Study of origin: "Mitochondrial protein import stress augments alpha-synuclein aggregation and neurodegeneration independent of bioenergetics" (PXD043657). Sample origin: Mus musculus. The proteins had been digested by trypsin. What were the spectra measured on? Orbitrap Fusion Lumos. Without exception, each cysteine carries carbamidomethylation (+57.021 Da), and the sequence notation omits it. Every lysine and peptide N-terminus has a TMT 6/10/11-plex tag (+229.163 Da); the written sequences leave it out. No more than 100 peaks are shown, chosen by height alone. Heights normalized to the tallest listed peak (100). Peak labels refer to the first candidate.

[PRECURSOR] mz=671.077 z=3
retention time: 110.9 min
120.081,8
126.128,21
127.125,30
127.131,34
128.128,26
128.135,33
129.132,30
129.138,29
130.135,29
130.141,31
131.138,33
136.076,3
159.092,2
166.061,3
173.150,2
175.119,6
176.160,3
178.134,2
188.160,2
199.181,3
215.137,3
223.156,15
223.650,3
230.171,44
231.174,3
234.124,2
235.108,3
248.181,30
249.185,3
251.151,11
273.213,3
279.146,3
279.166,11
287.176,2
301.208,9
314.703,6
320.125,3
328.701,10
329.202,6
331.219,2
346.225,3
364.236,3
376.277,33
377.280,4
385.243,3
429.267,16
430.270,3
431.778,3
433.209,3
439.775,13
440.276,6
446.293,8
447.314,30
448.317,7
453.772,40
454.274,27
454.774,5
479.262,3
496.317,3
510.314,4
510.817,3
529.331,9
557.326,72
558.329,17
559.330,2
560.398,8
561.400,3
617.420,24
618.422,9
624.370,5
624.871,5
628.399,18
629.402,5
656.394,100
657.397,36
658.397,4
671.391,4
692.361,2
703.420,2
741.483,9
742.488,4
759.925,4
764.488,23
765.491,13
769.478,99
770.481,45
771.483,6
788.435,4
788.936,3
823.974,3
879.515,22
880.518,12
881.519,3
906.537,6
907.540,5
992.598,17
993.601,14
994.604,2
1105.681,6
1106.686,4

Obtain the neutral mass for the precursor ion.
That works out to 2010.209 Da: (m/z − 1.00728) × 3.

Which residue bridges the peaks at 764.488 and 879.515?
Measured gap 115.027 versus residue mass 115.027: a match to aspartate (D).

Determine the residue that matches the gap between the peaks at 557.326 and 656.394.
The step is 99.068; valine (V) has residue mass 99.068 and matches it.

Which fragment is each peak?
  120.08 immonium F
  126.13 tag reporter
  127.13 tag reporter
  127.13 tag reporter
  128.13 tag reporter
  128.14 tag reporter
  129.13 tag reporter
  129.14 tag reporter
  130.14 tag reporter
  130.14 tag reporter
  131.14 tag reporter
  223.16 int. IH-CO
  230.17 cleaved tag
  231.17 cleaved tag 13C
  251.15 int. IH
  273.21 a1
  301.21 b1
  320.13 int. DFG
  364.24 int. IHI
  376.28 y1
  377.28 y1 13C
  429.27 b2
  430.27 b2 13C
  433.21 int. IDFG
  447.31 y2
  448.32 y2 13C
  453.77 b6^2
  454.27 b6^2 13C
  454.77 b6^2 13C2
  479.26 int. HIID
  510.31 b7^2
  510.82 b7^2 13C
  529.33 a3
  557.33 b3
  558.33 b3 13C
  559.33 b3 13C2
  560.40 y3
  561.40 y3 13C
  617.42 y4
  618.42 y4 13C
  624.37 b9^2
  624.87 b9^2 13C
  628.40 a4
  629.40 a4 13C
  656.39 b4
  657.40 b4 13C
  658.40 b4 13C2
  741.48 a5
  742.49 a5 13C
  764.49 y5
  765.49 y5 13C
  769.48 b5
  770.48 b5 13C
  771.48 b5 13C2
  879.52 y6
  880.52 y6 13C
  881.52 y6 13C2
  906.54 b6
  907.54 b6 13C
  992.60 y7
  993.60 y7 13C
  994.60 y7 13C2
  1105.68 y8
  1106.69 y8 13C

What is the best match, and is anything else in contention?
AQQVIHIIDFGLAK (confidence 99%)

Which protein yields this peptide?
Casein kinase I isoform gamma-3 (Csnk1g3, Q8C4X2), residues 177 to 190.